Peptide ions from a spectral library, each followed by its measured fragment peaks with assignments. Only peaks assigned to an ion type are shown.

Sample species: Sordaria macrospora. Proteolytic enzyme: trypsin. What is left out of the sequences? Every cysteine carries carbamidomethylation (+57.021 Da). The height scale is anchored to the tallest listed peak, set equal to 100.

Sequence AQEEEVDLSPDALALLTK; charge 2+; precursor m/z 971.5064
147.1127 8 y(1)
183.0765 20 b(2)-NH3
200.1028 56 b(2)
201.1239 3 int. LS
213.0877 8 int. PD
215.1393 3 int. LT
229.1181 3 int. EV
230.1511 3 y(2)-H2O
240.0983 2 int. QE-H2O
241.0816 24 int. EE-H2O
248.1604 14 y(2)
258.1097 7 int. QE
259.0926 15 int. EE
284.1252 10 int. PDA
311.1366 3 b(3)-H2O
312.1192 8 b(3)-NH3
329.1452 28 b(3)
358.1609 2 int. EEV
361.2455 20 y(3)
369.1417 2 int. QEE-H2O
370.1232 27 int. EEE-H2O
387.1522 9 int. QEE
388.1344 29 int. EEE
397.2059 4 int. PDAL
440.1747 3 b(4)-H2O
441.1609 7 b(4)-NH3
458.1856 19 b(4)
468.2455 10 int. PDALA
474.3291 25 y(4)
545.3645 24 y(5)
559.2341 3 a(5)
569.2238 4 b(5)-H2O
570.2097 4 b(5)-NH3
581.3275 16 int. PDALAL
587.2297 19 b(5)
658.4501 5 y(6)
686.3028 14 b(6)
729.4840 20 y(7)
801.3204 10 b(7)
941.5648 96 y(9)
1010.5838 5 y(10)-H2O
1028.6000 100 y(10)
1141.6938 20 y(11)
1256.7042 96 y(12)
1355.7919 17 y(13)
1484.8073 22 y(14)
Assignment confidence: 99%

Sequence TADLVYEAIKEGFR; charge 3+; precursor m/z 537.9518
120.0807 28 immonium F
136.0756 25 immonium Y
145.0968 100 a(2)
173.0917 42 b(2)
175.1188 9 y(1)
185.1647 10 int. LV-CO
187.0701 1 int. AD
201.1232 31 int. DL-CO
213.1590 5 int. LV
229.1179 43 int. DL
235.1438 11 int. VY-CO
263.1382 8 int. VY
265.1179 6 int. YE-CO
288.1183 35 b(3)
293.1118 10 int. YE
300.1540 6 int. ADL
328.1863 18 int. DLV
364.1491 11 int. YEA
373.2089 1 a(4)
379.2073 15 y(3)
383.1943 1 b(4)-H2O
392.1790 4 int. VYE
401.2006 2 b(4)
410.7357 2 y(7)^2
463.2195 3 int. VYEA
475.2597 2 y(8)^2
508.2511 20 y(4)
556.7891 16 y(9)^2
606.3246 13 y(10)^2
636.3461 38 y(5)
662.8644 3 y(11)^2
720.3851 14 y(12)^2
749.4274 30 y(6)
820.4662 45 y(7)
931.4946 3 y(8)-H2O
949.5109 56 y(8)
1112.5745 68 y(9)
1211.6422 16 y(10)
Assignment confidence: 99%

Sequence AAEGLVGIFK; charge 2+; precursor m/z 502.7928
72.0811 20 immonium V
84.0450 6 immonium E-H2O
84.0814 4 immonium K-NH3
86.0969 17 immonium L/I
102.0552 25 immonium E
115.0869 100 a(2)
120.0813 7 immonium F
129.1017 8 y(1)-H2O
130.0863 5 y(1)-NH3
143.0815 95 b(2)
143.1180 2 int. GL-CO
147.1127 15 y(1)
169.0603 1 int. EG-H2O
171.1124 2 int. GL
173.0918 11 int. AE-CO
187.0710 4 int. EG
201.0863 12 int. AE
258.1079 8 int. AEG
270.1813 8 int. GLV
272.1239 6 b(3)
276.1692 7 y(2)-H2O
282.1435 2 int. EGL-H2O
294.1811 40 y(2)
300.1561 6 int. EGL
318.1783 2 int. GIF
327.2017 10 int. GLVG
329.1446 3 b(4)
407.2628 7 y(3)
417.2490 1 int. VGIF
464.2851 62 y(4)
563.3548 40 y(5)
676.4417 12 y(6)
733.4604 61 y(7)
844.4944 10 y(8)-H2O
862.5016 44 y(8)
Assignment confidence: 99%

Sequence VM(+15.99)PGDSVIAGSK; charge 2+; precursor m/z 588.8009
84.0813 9 immonium K-NH3
86.0971 22 immonium L/I
101.0713 1 int. AG-CO
129.0662 1 int. AG
129.1022 14 y(1)-H2O
130.0868 4 y(1)-NH3
147.1128 6 y(1)
155.0818 3 int. PG
183.1131 6 b(2)-CH4SO
219.1126 2 a(2)
247.1111 26 b(2)
270.1088 7 int. PGD
291.1666 5 y(3)
331.1990 1 y(7)^2
357.1376 2 int. PGDS
380.1960 4 y(8)-NH3^2
456.2065 6 int. PGDSV
465.7486 14 y(10)^2
475.2861 11 y(5)
507.2655 1 y(11)-CH4SO^2
539.2675 1 y(11)^2
556.7992 2 precursor-CH4SO^2
569.2927 4 int. PGDSVI
661.3903 7 y(7)
759.3875 2 y(8)-NH3
776.4091 3 y(8)
833.4243 13 y(9)
912.4731 4 y(10)-H2O
930.4890 100 y(10)
Assignment confidence: 99%

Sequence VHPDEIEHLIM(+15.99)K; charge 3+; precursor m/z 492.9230
102.0544 9 immonium E
110.0714 55 immonium H
129.1024 37 y(1)-H2O
130.0867 9 y(1)-NH3
147.1124 17 y(1)
209.1392 33 a(2)
230.1506 9 y(2)-CH4SO
237.1344 100 b(2)
294.1472 18 y(2)
342.1302 29 int. PDE
343.2339 7 y(3)-CH4SO
380.1925 7 int. IEH
407.2307 4 y(3)
455.2105 4 int. PDEI
456.3189 5 y(4)-CH4SO
520.3151 3 y(4)
588.8138 6 y(10)-CH4SO^2
593.3796 3 y(5)-CH4SO
620.8152 5 y(10)^2
657.3780 7 y(5)
721.3110 6 int. PDEIEH
786.4094 5 y(6)
Assignment confidence: 99%